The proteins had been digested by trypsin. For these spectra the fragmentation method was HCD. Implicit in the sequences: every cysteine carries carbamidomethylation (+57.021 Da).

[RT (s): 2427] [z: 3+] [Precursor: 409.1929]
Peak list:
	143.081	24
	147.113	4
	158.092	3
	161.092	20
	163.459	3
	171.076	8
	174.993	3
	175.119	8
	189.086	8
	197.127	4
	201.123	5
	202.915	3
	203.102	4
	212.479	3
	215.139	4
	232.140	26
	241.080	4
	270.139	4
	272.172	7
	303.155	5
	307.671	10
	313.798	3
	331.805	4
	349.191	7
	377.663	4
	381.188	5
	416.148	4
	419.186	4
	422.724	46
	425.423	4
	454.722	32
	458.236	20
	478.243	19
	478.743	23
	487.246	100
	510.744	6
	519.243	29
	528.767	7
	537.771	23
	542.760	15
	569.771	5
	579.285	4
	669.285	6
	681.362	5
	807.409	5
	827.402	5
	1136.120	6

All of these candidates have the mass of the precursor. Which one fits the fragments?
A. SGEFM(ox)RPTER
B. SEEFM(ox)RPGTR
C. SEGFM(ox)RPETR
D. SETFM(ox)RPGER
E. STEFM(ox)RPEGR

Candidate E: STEFM(ox)RPEGR. Compare the matched b and y ions: 2 for A, 2 for B, 2 for C, 6 for D and 9 for E.

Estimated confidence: high
Peaks accounted for: {"y1 +R": 175.119, "y2 +G": 232.140, "y4 +PE": 458.236, "y5^2 +R": 307.671, "y6^2 +M(ox)": 381.188, "y7^2 +F": 454.722, "y8^2 +E": 519.243, "y9^2 +T": 569.771, "b2 +ST": 189.086, "y1-NH3": 158.092, "y6-CH4SO^2": 349.191, "y7-CH4SO^2": 422.724, "y8-CH4SO^2": 487.246, "y9-CH4SO^2": 537.771, "b2-H2O": 171.076, "a2": 161.092}